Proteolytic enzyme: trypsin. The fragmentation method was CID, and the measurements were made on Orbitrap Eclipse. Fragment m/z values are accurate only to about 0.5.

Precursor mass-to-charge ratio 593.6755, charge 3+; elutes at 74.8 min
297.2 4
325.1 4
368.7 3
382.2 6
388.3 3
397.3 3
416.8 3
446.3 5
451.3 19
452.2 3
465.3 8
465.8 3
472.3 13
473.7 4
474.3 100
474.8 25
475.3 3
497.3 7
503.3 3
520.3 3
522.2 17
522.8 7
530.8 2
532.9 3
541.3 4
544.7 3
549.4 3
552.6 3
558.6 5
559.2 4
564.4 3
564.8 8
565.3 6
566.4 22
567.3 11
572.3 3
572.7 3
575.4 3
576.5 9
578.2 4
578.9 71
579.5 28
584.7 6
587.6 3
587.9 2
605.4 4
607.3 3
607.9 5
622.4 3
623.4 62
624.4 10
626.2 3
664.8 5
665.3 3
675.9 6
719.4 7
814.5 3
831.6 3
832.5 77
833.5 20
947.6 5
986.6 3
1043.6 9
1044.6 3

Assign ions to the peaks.
451.3 y1, 566.4 y2, 623.4 y3, 947.6 y7, 474.3 y7++, 530.8 y8++, 719.4 b4, 832.5 b5, 986.6 b7, 1043.6 b8, 578.9 b9++, 607.3 b10++, 549.4 y2-NH3, 605.4 y3-H2O, 814.5 b5-H2O, 465.3 b6++ or y7-H2O++, 452.2 y1 M+1, 624.4 y3 M+1, 833.5 b5 M+1, 1044.6 b8 M+1

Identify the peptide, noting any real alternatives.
{"[+304.2071]-GLDELPGGIGDK[+304.2071]": "high, 99%"}

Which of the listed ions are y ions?
y1, y2, y3, y7 and y8.

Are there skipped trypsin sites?
Missed cleavages: none.

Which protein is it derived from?
Integral membrane protein (KY5_1711, A0A291Q4V2), residues 165 to 176.